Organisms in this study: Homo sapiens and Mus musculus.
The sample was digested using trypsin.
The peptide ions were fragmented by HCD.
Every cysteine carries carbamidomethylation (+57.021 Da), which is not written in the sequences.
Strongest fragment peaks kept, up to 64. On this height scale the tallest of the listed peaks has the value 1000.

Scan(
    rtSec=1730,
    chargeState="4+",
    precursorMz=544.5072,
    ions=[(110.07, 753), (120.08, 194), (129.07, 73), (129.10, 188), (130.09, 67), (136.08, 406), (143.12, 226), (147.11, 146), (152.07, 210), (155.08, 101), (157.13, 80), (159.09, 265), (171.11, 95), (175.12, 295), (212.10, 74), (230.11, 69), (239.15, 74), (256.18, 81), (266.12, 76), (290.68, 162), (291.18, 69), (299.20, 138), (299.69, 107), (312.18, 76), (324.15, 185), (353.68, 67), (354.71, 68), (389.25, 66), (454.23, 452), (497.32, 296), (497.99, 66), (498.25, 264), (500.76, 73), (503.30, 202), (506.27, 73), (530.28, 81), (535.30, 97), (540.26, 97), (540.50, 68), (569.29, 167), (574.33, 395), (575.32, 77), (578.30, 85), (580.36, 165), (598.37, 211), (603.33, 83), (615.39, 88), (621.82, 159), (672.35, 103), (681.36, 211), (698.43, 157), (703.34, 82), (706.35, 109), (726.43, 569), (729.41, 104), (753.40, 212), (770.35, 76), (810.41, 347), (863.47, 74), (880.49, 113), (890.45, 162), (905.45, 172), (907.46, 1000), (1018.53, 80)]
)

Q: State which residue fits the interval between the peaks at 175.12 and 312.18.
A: Observed difference: 137.06. Matching residue: histidine (H). Residue mass: 137.06.

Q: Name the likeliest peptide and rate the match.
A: WHQNGFYSHQALHAWHR, very strong, 99%

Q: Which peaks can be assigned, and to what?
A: 175.12 is y1, 312.18 is y2, 498.25 is y3, 569.29 is y4, 706.35 is y5, 353.68 is y5 2+, 1018.53 is y8, 578.30 is y9 2+, 621.82 is y10 2+, 703.34 is y11 2+, 497.99 is y16 4+, 324.15 is b2, 770.35 is b6, 540.26 is prec-NH3 4+, 110.07 is imm. H, 120.08 is imm. F, 136.08 is imm. Y, 159.09 is imm. W